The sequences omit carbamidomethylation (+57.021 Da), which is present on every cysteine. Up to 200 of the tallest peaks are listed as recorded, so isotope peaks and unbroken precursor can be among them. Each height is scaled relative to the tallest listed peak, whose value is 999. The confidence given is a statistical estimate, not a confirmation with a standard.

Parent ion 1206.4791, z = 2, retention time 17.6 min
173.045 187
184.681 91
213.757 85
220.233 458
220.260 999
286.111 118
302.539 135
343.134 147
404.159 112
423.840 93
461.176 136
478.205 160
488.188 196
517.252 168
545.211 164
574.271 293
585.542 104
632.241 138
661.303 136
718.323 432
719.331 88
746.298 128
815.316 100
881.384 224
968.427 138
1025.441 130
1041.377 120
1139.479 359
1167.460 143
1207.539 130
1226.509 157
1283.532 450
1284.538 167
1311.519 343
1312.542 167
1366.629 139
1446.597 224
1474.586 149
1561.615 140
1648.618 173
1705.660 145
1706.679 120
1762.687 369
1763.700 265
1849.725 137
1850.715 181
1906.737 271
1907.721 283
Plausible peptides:
  GGGGGGYGSGGSS(fo)YGSGGGSYGSGGGGGGGR | more likely than not
  GGGGGGYGSGGS(fo)SYGSGGGSYGSGGGGGGGR | less likely
Positional isomers that this scan does not fully resolve.
Fragment annotation (top candidate): {"1283.532": "y17", "718.323": "y10", "1762.687": "y22", "1139.479": "y15", "574.271": "y8", "1906.737": "y24", "1763.700": "y22 iso1", "1446.597": "y18", "881.384": "y11", "488.188": "b7-H2O", "1850.715": "y23 iso1", "517.252": "y7", "1284.538": "y17 iso1", "545.211": "b8-H2O", "1226.509": "y16", "343.134": "b6", "1705.660": "y21", "1561.615": "y19", "968.427": "y12", "632.241": "b9-H2O", "1849.725": "y23", "661.303": "y9", "1025.441": "y13", "746.298": "b11-H2O", "286.111": "b5", "719.331": "y10 iso1"}

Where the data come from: The sample was sourced from Toxoplasma gondii RH. Enzyme: trypsin. The fragmentation method was HCD, and the measurements were made on Q Exactive HF.